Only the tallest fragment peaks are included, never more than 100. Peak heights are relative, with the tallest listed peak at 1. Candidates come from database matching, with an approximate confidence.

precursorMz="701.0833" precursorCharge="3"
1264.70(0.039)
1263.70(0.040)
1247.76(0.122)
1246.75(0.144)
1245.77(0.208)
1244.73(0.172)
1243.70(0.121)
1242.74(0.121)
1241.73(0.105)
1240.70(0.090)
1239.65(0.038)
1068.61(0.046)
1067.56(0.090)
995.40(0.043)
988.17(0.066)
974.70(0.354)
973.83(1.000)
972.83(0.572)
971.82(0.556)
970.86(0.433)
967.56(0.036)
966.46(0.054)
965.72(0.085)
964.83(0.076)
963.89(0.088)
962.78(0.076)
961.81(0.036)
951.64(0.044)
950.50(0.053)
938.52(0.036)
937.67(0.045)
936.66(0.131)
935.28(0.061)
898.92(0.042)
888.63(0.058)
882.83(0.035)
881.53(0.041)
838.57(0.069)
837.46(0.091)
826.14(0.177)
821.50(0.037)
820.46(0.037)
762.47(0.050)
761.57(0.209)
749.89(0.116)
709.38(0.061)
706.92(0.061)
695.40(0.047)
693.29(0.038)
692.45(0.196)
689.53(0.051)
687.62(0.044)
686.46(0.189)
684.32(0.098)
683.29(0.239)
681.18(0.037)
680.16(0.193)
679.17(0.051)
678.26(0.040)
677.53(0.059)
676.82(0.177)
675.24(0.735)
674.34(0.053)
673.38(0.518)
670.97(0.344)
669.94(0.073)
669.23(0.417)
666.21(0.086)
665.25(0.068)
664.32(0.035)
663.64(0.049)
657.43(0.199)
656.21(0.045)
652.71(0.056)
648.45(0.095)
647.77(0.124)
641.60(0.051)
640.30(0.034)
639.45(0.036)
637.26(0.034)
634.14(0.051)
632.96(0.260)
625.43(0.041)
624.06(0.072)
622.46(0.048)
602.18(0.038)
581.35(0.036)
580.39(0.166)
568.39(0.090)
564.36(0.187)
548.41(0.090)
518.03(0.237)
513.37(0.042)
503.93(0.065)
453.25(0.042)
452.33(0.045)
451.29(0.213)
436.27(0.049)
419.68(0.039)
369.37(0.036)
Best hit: (+304.21)-K(+304.21)TPVTEQEEK(+304.21), probability 0.99
PTMs: a TMTpro tag on the N-terminus, a TMTpro tag on K1 and a TMTpro tag on K10; Molecular formula: C74[13C]21H160N16[15N]6O29; Calculated monoisotopic mass: 2100.2248 Da; Precursor error: +1.5 ppm; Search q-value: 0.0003; Organism: Homo sapiens; Measured neutral mass: 2100.228 Da; Order not shown by the fragments: P3-V4
Peaks accounted for: 451.29 -> y1 | 452.33 -> y1 iso1 | 518.03 -> b4^2 | 568.39 -> b5^2 | 580.39 -> y2 | 581.35 -> y2 iso1 | 683.29 -> y9^2 | 692.45 -> y3-NH3 | 693.29 -> y3-NH3 iso1 | 709.38 -> y3 | 761.57 -> b8^2 | 826.14 -> b9^2 | 837.46 -> y4 | 966.46 -> y5 | 967.56 -> y5 iso1 | 1067.56 -> y6 | 1068.61 -> y6 iso1 | 1263.70 -> y8

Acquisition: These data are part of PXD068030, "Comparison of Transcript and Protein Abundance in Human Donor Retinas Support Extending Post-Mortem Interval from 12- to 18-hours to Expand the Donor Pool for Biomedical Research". Sample species: Homo sapiens. Experimental condition: material: retina (macular punch inferior to fovea); mixed in multiplex: post-mortem interval 12 h and 18 h, 7 donors; fraction: high pH fraction 25% acetonitrile. For digestion, trypsin was used. Measured on Orbitrap Eclipse (CID). Low-resolution MS/MS; allow 0.5 m/z on fragment masses.